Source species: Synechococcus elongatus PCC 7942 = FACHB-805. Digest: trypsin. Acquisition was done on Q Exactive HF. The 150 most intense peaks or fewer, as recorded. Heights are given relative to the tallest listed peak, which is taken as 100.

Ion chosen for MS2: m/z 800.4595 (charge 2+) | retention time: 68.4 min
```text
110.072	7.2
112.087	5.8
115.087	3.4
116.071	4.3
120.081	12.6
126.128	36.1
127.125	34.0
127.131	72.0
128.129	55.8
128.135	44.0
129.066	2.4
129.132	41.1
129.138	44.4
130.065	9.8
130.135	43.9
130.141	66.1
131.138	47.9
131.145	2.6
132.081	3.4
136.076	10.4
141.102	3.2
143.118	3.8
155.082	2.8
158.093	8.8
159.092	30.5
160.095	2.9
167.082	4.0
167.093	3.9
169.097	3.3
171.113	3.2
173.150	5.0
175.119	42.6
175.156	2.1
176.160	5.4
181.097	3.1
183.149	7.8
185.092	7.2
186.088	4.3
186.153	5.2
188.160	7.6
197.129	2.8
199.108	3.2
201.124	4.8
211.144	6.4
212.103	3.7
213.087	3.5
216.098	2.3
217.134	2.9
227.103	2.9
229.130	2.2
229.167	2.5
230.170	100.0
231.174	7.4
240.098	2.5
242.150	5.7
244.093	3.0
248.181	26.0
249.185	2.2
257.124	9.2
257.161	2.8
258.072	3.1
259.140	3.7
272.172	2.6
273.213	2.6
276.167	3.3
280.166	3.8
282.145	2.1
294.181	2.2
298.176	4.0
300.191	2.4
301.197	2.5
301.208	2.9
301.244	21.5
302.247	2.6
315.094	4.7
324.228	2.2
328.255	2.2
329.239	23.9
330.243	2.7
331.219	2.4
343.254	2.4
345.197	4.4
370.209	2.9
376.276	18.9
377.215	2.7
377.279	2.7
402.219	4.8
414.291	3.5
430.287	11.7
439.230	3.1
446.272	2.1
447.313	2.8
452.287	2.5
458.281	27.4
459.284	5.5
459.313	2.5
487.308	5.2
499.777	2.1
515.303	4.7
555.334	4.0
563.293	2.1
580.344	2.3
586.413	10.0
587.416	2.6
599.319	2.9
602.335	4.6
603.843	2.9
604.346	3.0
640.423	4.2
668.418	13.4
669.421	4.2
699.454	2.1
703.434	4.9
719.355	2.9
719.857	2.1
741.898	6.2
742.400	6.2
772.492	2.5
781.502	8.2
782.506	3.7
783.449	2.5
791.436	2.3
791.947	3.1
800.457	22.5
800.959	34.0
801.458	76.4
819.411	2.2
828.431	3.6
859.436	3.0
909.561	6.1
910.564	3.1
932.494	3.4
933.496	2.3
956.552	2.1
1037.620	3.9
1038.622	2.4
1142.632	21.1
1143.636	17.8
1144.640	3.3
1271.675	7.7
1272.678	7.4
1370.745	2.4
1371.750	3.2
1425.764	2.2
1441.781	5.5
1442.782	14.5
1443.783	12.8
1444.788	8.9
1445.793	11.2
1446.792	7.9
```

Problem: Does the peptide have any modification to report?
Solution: Yes. To be listed: a TMT 6/10/11-plex tag on the N-terminus.

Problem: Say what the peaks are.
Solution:
175.119  y1 +R
276.167  y2 +T
377.215  y3 +T
563.293  y4 +W
819.411  y6 +QQ
932.494  y7 +L
1142.632  y9 +PI
1271.675  y10 +E
329.239  b1 +(+229.16)-V
458.281  b2 +E
555.334  b3 +P
668.418  b4 +I
781.502  b5 +L
909.561  b6 +Q
1037.620  b7 +Q
158.093  y1-NH3
259.140  y2-NH3
301.244  a1
430.287  a2
640.423  a4
791.947  precursor-NH3++
800.457  precursor++
324.228  int(PIL)
370.209  int(LQQ)
452.287  int(PILQ)
580.344  int(PILQQ)
112.087  Imm-R-NH3
159.092  Imm-W
230.170  tag ion
126.128  tag reporter
127.125  tag reporter
127.131  tag reporter
128.129  tag reporter
128.135  tag reporter
129.132  tag reporter
129.138  tag reporter
130.135  tag reporter
130.141  tag reporter
131.138  tag reporter
131.145  tag reporter
160.095  Imm-W isotope
231.174  tag ion isotope
302.247  a1 isotope
330.243  b1 isotope
459.284  b2 isotope
669.421  b4 isotope
782.506  b5 isotope
800.959  precursor++ isotope
910.564  b6 isotope
933.496  y7 isotope
1038.622  b7 isotope
1143.636  y9 isotope
1144.640  y9 2nd isotope
1272.678  y10 isotope

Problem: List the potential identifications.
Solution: {"(+229.16)-VEPILQQWTTR": "confident"}

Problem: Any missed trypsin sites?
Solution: No missed cleavages.

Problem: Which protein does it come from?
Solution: Methionine synthase (Synpcc7942_1372, Q31NG7), residues 980 to 990; the same sequence is also encoded elsewhere (other genes: 1).

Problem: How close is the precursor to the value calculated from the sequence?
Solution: A theoretical m/z of 800.4564 puts the error at +3.8 ppm.

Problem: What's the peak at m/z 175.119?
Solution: The ion y1 accounts for m/z 175.119: the last residue (R), charge 1+.